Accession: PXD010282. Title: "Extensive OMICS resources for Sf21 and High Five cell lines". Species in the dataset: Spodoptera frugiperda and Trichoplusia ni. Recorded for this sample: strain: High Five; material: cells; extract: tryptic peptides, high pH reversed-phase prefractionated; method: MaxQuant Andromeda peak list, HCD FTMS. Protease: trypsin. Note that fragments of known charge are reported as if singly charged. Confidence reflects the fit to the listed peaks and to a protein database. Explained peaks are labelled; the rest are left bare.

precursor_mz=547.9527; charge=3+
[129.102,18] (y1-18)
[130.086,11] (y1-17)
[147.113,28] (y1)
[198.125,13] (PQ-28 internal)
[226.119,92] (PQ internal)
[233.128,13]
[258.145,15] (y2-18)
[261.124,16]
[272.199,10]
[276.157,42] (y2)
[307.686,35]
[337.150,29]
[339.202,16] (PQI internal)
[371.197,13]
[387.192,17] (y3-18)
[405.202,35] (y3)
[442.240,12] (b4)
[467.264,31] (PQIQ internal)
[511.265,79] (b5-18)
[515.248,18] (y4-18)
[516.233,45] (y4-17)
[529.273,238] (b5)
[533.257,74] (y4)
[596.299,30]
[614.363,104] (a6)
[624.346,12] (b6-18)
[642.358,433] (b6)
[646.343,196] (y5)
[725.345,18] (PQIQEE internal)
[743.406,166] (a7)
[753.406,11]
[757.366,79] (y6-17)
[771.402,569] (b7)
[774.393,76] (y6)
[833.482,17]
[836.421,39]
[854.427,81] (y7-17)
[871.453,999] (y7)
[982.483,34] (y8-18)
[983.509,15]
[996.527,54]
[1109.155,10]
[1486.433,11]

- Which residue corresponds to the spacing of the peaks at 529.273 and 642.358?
  Gap: 113.085 | Match: leucine or isoleucine (L/I) | Residue mass: 113.084

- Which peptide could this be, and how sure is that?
  VRDASLEPQIQEEK
How sure: 0.99
Runners-up: -